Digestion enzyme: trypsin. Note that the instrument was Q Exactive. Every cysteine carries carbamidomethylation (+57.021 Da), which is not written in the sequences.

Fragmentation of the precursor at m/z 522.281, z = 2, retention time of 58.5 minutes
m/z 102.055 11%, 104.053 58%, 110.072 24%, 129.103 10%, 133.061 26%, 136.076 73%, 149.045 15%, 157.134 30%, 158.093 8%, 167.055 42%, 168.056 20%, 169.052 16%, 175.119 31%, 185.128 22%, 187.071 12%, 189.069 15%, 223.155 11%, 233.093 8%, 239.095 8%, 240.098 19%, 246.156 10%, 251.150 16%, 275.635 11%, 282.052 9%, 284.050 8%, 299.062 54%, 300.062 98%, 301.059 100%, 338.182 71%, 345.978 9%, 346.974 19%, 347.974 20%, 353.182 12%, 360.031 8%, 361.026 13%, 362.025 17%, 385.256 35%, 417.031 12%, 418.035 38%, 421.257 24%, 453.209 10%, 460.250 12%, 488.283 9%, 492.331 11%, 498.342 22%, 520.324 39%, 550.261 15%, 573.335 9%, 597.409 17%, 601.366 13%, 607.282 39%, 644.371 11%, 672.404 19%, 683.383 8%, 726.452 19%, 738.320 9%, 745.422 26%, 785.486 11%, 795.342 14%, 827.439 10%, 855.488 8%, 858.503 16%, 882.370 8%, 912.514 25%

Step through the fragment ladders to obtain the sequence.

Converting the precursor at m/z 522.281 (2+) to neutral mass gives 1042.547 Da.

With water plus a proton (19.018) as the starting point, the y ladder from the C-terminus reads:
y1 175.119: +156.101 = R
y3 385.256: +210.137 = tentatively L/I + P, order unknown
y4 498.342: +113.086 = L/I
y5 597.409: +99.067 = V
y6 726.452: +129.043 = E
y7 855.488: +129.036 = E
y8 912.514: +57.026 = G
From the last y ion up to MH+: 131.04 = M

Putting the steps together: MGEEVL[210.137]R. This is not a full sequence. I and L are not distinguished.

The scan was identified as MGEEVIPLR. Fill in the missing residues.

210.137: PL, 210.137 by calculation
Peptide mass: 1042.548 Da (calculated).

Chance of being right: 99%
Assigned peaks:
102.055  Imm-E
104.053  Imm-M
158.093  y_1-NH3
175.119  y_1
189.069  b_2
385.256  y_3
498.342  y_4
597.409  y_5
726.452  y_6
855.488  y_7
912.514  y_8
Further peaks fit a co-eluting peptide: HIGLVYSGMGPDYR/3 at m/z 522.26, with b_2 251.150, y_2 338.182, b_4 421.257, y_3 453.209, b_5 520.324, y_4 550.261, y_5 607.282, y_6 738.320, y_7 795.342, b_8 827.439